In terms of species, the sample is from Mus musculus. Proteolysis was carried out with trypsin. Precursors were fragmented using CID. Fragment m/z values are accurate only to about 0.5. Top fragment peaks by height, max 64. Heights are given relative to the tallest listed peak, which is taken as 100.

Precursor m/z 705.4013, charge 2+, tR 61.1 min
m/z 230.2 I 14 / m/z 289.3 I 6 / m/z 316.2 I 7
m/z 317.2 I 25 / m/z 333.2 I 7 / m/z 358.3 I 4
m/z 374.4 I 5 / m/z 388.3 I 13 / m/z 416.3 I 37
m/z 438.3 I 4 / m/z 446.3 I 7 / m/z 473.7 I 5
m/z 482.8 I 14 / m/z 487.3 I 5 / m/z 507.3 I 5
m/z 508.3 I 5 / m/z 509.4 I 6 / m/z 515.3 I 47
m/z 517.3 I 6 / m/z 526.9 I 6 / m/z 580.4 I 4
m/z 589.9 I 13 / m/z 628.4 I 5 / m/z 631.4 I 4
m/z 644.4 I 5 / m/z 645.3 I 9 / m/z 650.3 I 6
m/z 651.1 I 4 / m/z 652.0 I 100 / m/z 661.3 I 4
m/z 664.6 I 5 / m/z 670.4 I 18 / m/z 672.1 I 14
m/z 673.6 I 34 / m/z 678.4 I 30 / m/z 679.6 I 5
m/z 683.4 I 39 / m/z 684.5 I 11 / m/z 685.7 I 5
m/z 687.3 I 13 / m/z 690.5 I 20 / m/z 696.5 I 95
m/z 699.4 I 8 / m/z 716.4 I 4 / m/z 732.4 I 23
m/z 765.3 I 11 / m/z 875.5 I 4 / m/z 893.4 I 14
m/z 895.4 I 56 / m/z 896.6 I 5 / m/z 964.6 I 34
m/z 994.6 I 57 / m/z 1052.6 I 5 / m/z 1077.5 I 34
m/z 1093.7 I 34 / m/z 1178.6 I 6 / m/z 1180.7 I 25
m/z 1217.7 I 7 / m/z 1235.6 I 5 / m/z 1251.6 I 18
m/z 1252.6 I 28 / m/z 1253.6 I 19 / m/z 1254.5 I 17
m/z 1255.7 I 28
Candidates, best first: {"[TMT6plex]-SVVYSQAITGR": "99%"}
Mods: a TMT 6/10/11-plex tag on the N-terminus | Chemical formula: C59[13C]4H105N16[15N]O19 | Precursor mass error: +0.2 ppm | From protein: Versican core protein (Vcan, Q62059) | Organism: Mus musculus | Neutral mass: 1408.788 Da
Annotated peaks: [(333.2, "y3"), (446.3, "y4"), (517.3, "y5"), (645.3, "y6"), (732.4, "y7"), (895.4, "y8"), (994.6, "y9"), (1093.7, "y10"), (317.2, "b1"), (416.3, "b2"), (515.3, "b3"), (678.4, "b4"), (765.3, "b5"), (964.6, "b7"), (1077.5, "b8"), (1178.6, "b9"), (1235.6, "b10"), (316.2, "y3-NH3"), (628.4, "y6-NH3"), (875.5, "b6-H2O"), (1217.7, "b10-H2O"), (289.3, "a1"), (388.3, "a2"), (487.3, "a3"), (696.5, "precursor-H2O²⁺"), (679.6, "b4 iso1"), (896.6, "y8 iso1")]